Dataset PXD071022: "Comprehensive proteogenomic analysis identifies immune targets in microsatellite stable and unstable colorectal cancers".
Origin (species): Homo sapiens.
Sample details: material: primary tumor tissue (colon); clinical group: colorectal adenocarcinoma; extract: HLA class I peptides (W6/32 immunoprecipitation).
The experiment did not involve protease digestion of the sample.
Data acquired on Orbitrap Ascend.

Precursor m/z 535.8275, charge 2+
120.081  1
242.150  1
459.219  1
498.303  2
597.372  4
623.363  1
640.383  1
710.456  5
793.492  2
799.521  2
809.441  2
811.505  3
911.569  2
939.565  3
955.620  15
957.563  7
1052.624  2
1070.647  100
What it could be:
1) DRVIRWIL, 98%
Molecular formula: C50H83N15O11
Calculated mass: 1069.6396 Da
Precursor mass error: +0.7 ppm
Share of listed intensity explained: 81%
Marked peaks:
b5-17	623.363
b5	640.383
y6	799.521
b6-17	809.441
b7	939.565
y7	955.620
precursor	1070.647